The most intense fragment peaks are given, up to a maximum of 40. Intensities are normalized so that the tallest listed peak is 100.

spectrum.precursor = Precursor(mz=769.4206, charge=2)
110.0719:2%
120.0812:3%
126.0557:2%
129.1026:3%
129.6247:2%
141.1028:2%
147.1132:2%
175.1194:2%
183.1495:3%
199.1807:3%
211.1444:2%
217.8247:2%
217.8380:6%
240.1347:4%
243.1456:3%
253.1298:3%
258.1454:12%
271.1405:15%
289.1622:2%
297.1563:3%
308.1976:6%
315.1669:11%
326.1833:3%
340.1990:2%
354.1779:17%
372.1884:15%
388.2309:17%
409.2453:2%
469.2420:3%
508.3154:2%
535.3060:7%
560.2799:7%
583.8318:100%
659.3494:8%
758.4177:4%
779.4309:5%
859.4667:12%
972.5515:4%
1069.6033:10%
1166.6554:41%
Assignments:
* 175.12 = y_1 +R
* 289.16 = y_3 +GG
* 388.23 = y_4 +V
* 560.28 = y_6 +GD
* 659.35 = y_7 +V
* 758.42 = y_8 +V
* 859.47 = y_9 +T
* 972.55 = y_10 +I
* 1069.60 = y_11 +P
* 535.31 = y_11 2+
* 1166.66 = y_12 +P
* 583.83 = y_12 2+
* 372.19 = b_2 +EK[+114.0429]
* 469.24 = b_3 +P
* 354.18 = b_2-H2O
* 183.15 = internal-PI-CO
* 211.14 = internal-PI
* 308.20 = internal-PPI
* 340.20 = internal-K[+114.0429]P
* 409.25 = internal-PPIT
* 508.32 = internal-PPITV
Best match: EK[+114.0429]PPITVVGDVGGR
Confidence: near certain
Other contenders: nothing close
Modified residues: a diglycine remnant of ubiquitin on K2 | Calculated mass: 1536.8260 Da | Explained intensity: 75% | Bonds covered: 10 of 13 | Precursor neutral mass: 1536.827 Da | Residues whose order the peaks leave open: E1-K2, G9-D10

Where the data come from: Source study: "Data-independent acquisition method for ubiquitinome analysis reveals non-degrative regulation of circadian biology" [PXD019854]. The material is from Homo sapiens. The sample: strain: U2OS; material: cells; treatment: MG132 (proteasome inhibitor); dose: 10 µM; time: 4 h; medium: DMEM with 10% fetal bovine serum; extract: diGly (K-ε-GG) antibody enrichment; fraction: pool P1. The protein sample was treated with trypsin for digestion. Spectra were recorded on Q Exactive using HCD fragmentation.